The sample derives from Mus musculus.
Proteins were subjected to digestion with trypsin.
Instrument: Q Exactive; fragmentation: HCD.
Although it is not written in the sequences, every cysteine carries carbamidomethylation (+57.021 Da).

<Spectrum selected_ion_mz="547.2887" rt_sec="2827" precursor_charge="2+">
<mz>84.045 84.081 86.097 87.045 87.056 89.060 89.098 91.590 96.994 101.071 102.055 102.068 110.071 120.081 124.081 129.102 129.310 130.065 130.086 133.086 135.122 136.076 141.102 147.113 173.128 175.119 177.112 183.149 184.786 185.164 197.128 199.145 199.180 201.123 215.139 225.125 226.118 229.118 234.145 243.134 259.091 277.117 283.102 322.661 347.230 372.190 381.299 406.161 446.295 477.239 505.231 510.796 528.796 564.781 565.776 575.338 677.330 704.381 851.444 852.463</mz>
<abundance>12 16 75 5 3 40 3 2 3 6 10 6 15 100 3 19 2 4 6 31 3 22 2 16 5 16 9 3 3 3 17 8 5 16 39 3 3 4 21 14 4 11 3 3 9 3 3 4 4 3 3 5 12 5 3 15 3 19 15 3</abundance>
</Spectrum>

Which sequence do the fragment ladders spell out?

A neutral mass of 1092.563 Da follows from the precursor at m/z 547.2887 with charge 2+.

Start at 19.018 (water plus a proton) and follow the y series from the C-terminus:
y1 147.113: +128.095 = K
y2 234.145: +87.032 = S
y3 347.230: +113.085 = L/I
y4 446.295: +99.065 = V
y5 575.338: +129.043 = E
y6 704.381: +129.043 = E
y7 851.444: +147.063 = F
Final y -> MH+: 242.13 = possibly E + L/I, or K + N

What the steps support is <242.13>FEEVLSK; they leave the rest open. L is written for L/I.

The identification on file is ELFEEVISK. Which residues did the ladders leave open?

Gap 242.13 -> EL (242.127)
Whole peptide: calculated 1092.570 Da, measured 1092.563.

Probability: 99%
Fragment matches:
- 84.045: imm(E-H2O)
- 84.081: imm(K-NH3)
- 86.097: imm(L/I)
- 102.055: a(1)
- 120.081: imm(F)
- 129.102: y(1)-H2O
- 130.086: y(1)-NH3
- 147.113: y(1)
- 173.128: int IS-CO
- 201.123: int IS
- 215.139: a(2)
- 225.125: b(2)-H2O
- 229.118: int EV
- 234.145: y(2)
- 243.134: b(2)
- 259.091: int EE
- 277.117: int FE
- 347.230: y(3)
- 372.190: b(3)-H2O
- 406.161: int FEE
- 446.295: y(4)
- 505.231: int FEEV
- 575.338: y(5)
- 704.381: y(6)
- 851.444: y(7)